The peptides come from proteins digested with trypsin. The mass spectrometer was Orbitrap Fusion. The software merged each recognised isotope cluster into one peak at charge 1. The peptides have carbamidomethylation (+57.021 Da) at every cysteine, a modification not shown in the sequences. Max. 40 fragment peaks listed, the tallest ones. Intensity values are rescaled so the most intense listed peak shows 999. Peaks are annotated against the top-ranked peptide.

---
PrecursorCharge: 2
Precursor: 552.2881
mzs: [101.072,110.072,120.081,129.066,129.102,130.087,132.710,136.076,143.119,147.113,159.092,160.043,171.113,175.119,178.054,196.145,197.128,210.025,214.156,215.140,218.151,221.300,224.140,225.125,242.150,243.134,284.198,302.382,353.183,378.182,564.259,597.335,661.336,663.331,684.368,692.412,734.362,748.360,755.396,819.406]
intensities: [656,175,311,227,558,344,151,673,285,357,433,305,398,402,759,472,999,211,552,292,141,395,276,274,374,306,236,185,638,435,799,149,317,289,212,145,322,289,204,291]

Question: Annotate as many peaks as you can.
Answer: 147.113 is y1 | 218.151 is y2 | 378.182 is y3 | 564.259 is y4 | 663.331 is y5 | 734.362 is y6 | 242.150 is b2 | 129.102 is y1-H2O | 130.087 is y1-NH3 | 224.140 is b2-H2O | 225.125 is b2-NH3 | 353.183 is b3-NH3 | 101.072 is a1 | 214.156 is a2 | 159.092 is immonium W

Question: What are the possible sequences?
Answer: {"QLQAVWCAK": "99%"}

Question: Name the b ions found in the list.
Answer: b2.

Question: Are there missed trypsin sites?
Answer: Zero.

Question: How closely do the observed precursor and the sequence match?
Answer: The error is +2.1 ppm relative to the theoretical m/z of 552.2870.

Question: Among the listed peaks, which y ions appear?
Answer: y1, y2, y3, y4, y5 and y6.